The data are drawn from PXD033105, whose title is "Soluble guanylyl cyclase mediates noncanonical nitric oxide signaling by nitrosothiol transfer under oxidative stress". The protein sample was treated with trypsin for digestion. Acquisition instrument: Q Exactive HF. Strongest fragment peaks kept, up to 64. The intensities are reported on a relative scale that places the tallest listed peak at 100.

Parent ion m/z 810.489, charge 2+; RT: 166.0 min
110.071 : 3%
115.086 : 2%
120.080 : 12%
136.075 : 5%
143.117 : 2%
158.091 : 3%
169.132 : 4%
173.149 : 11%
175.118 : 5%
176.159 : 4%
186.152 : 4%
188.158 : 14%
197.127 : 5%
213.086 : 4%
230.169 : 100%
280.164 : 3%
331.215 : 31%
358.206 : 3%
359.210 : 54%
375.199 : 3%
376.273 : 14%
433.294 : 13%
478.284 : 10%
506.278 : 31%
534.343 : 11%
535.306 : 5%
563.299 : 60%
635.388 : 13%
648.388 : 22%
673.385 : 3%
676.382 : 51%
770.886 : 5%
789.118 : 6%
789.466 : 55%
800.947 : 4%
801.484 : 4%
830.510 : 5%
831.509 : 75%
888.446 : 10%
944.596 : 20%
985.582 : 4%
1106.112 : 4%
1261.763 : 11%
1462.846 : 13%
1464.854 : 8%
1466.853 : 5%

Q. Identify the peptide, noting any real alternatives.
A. [+229.1629]-EFGILPVTTGK[+229.1629] - very strong, 99%

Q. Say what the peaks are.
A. 230.169 = intact tag | 831.509 = y6 | 563.299 = b3 | 789.466 = b5 | 359.210 = b1 | 676.382 = b4 | 506.278 = b2 | 331.215 = a1 | 648.388 = a4 | 944.596 = y7 | 376.273 = y1 | 635.388 = y4 | 433.294 = y2 | 120.080 = immonium F | 1261.763 = y10 | 534.343 = y3 | 478.284 = a2 | 197.127 = PV internal | 535.306 = a3 | 801.484 = p-H2O++ | 169.132 = PV-CO internal | 985.582 = b7

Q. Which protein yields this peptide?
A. [F-actin]-monooxygenase MICAL2 (Mical2, Q8BML1, Mus musculus), residues 587 to 597; it is shared, with other genes numbering 1.